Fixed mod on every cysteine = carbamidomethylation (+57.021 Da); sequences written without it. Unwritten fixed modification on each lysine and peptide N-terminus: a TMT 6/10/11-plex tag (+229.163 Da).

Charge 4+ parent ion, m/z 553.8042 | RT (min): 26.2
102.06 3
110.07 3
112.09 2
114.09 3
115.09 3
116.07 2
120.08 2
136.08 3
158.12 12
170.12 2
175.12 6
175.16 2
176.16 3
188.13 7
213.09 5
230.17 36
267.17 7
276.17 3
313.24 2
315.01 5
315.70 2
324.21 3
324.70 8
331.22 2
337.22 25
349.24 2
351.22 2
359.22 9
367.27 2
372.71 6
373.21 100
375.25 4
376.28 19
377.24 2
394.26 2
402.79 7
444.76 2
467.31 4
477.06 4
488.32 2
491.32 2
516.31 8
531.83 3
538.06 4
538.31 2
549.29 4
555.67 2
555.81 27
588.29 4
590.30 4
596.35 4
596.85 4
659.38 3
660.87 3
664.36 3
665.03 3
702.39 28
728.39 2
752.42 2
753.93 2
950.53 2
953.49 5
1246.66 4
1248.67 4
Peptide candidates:
1) FRPDM(ox)EEEEAKK | 99%
Formula: C88[13C]12H161N20[15N]3O30S
Bond coverage: 11 of 11
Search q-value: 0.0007
Protein: Proteasome subunit beta type-7 (Psmb7, P70195)
Protein positions: 185-196
Organism: Mus musculus
Residues whose order the peaks leave open: none
Matched peaks: 102.06 = imm E, 112.09 = imm R-NH3, 120.08 = imm F, 230.17 = cleaved tag, 267.17 = b2(2+), 315.70 = b3(2+), 349.24 = a1, 367.27 = y2(2+), 373.21 = b4(2+), 376.28 = y1, 377.24 = b1, 402.79 = y3(2+), 467.31 = y4(2+), 516.31 = b2-NH3, 531.83 = y5(2+), 596.35 = y6(2+), 596.85 = y6(2+) 13C, 660.87 = y7(2+), 728.39 = b4-NH3

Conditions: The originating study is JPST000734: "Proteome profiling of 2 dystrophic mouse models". The sample originates from Mus musculus. Sample details: strain: C57BL/6 background; material: tibialis anterior muscle; health: mixed: healthy and Duchenne muscular dystrophy models; time: 16 weeks of age; multiplexed genotypes: wild type, mdx, mdx52 (3 mice each); fraction: IEF fraction 62. Enzyme: trypsin. Mass spectrometer Q Exactive, fragmentation HCD.